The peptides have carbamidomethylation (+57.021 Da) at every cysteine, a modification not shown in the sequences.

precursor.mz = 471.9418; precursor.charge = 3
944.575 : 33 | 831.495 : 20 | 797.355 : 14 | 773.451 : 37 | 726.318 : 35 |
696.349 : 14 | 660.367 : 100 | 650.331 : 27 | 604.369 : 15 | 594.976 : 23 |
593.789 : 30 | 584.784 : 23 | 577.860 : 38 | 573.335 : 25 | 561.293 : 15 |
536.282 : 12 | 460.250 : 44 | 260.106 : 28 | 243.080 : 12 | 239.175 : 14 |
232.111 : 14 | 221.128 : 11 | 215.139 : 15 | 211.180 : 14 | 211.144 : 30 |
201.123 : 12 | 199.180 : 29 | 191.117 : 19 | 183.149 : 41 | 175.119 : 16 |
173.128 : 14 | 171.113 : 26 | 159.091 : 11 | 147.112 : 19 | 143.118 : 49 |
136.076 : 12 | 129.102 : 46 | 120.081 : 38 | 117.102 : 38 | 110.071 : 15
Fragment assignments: y1 +K (147.112); y5 (604.369); y7 +NI (831.495); y8 +I (944.575); y10(2+) +PI (577.860); b2 +VC (260.106); y1-18 (129.102); a2 (232.111)
Putative peptide: VCPIINIDTLKK - 90%
Calculated mass: 1412.8061 Da; Backbone bonds with an ion: 5 of 11; Measured neutral mass: 1412.804 Da

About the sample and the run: Digest: trypsin. Data were collected with HCD fragmentation on Orbitrap Exploris 480.